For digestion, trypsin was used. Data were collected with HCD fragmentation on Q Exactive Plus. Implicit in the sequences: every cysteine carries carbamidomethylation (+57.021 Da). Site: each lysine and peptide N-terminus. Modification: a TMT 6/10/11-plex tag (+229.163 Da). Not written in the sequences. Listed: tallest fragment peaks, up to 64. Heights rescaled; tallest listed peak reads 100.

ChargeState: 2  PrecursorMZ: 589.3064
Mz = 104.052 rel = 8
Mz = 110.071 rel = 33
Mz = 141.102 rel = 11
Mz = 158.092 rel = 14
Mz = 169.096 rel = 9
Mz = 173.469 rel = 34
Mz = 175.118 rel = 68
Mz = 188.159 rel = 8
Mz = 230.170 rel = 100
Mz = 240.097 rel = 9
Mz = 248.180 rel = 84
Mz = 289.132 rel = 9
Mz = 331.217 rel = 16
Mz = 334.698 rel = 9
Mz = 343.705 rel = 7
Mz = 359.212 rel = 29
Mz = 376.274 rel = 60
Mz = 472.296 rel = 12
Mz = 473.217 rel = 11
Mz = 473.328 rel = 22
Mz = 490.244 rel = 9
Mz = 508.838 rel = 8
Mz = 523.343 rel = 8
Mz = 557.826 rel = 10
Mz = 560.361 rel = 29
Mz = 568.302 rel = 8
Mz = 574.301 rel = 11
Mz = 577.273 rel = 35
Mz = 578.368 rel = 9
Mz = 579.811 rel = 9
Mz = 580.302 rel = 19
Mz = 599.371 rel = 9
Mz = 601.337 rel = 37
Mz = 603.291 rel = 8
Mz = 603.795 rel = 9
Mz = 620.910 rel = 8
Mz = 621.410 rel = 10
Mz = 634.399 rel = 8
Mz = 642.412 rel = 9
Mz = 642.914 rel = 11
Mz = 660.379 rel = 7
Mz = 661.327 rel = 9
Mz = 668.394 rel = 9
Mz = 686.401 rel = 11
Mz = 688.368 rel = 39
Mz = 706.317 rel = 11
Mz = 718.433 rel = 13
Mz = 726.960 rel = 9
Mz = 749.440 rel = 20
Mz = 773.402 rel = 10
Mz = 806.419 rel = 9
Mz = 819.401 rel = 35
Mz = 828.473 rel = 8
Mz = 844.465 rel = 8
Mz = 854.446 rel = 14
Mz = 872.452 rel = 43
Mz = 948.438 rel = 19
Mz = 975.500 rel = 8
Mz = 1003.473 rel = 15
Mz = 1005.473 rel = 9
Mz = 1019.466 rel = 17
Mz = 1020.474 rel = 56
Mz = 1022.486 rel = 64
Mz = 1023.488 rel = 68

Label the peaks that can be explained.
104.052	imm M
158.092	y1-NH3
175.118	y1
230.170	whole tag
289.132	y2-NH3
331.217	a1
359.212	b1
472.296	b2
473.217	y4-NH3
490.244	y4
577.273	y5
580.302	prec-H2O++
601.337	b3
660.379	a4
688.368	b4
706.317	y6
819.401	y7
844.465	a6
854.446	b6-H2O
872.452	b6

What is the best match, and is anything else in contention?
EIESPSMR
Match probability: 0.99
Other possibilities: nothing close

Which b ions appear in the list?
b1, b2, b3, b4 and b6.